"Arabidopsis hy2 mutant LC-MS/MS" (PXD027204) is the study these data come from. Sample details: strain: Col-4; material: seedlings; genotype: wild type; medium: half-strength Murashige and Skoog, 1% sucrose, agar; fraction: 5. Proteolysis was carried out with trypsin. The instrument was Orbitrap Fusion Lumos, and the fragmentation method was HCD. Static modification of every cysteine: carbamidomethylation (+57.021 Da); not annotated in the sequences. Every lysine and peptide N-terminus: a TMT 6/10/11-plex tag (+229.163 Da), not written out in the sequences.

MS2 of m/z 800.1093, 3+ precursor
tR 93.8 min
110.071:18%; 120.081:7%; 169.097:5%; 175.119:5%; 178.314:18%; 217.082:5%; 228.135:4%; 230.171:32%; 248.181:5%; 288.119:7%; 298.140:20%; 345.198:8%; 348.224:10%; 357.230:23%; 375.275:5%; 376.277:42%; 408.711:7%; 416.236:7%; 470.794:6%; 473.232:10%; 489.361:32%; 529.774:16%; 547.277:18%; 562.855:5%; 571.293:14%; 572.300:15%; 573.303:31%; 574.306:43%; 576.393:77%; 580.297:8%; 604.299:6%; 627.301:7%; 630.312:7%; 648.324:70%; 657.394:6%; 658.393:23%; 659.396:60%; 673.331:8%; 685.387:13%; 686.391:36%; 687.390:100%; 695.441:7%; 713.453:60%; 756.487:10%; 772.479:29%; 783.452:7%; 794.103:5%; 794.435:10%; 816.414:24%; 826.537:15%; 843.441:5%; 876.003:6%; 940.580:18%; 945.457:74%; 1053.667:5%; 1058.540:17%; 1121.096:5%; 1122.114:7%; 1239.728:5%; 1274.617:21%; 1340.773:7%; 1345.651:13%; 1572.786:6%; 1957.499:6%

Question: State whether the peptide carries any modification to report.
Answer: No, none.

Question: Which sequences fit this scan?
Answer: DAMTPAEITDALNLHSIK (0.99)

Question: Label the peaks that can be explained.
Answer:
  110.071 immonium H
  169.097 internal PA
  217.082 internal TD
  228.135 internal LN
  230.171 cleaved tag
  288.119 internal TDA
  298.140 internal PAE
  345.198 b1
  348.224 y4-H2O(2+)
  357.230 y4(2+)
  376.277 y1
  416.236 b2
  470.794 y6(2+)
  489.361 y2
  547.277 b3
  562.855 y8(2+)
  576.393 y3
  627.301 internal PAEITD
  630.312 b4-H2O
  648.324 b4
  695.441 y4-H2O
  713.453 y4
  794.103 precursor-H2O(3+)
  794.435 precursor-NH3(3+)
  816.414 b6
  826.537 y5
  876.003 y14(2+)
  940.580 y6
  945.457 b7
  1053.667 y7
  1058.540 b8
  1239.728 y9
  1274.617 b10
  1340.773 y10
  1345.651 b11
  1572.786 b13

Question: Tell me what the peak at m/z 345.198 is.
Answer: The identity of the m/z 345.198 peak is b1: the first residue (D), charge 1+.

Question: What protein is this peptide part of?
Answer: ADP-ribosylation factor-like protein 5 (AN1_LOCUS13750, A0A5S9XEW8), residues 161 to 178 (not unique: other genes encoding it, 1).

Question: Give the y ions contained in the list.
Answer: y1, y2, y3, y4, y5, y6, y7, y8, y9, y10 and y14.

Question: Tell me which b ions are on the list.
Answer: b1, b2, b3, b4, b6, b7, b8, b10, b11 and b13.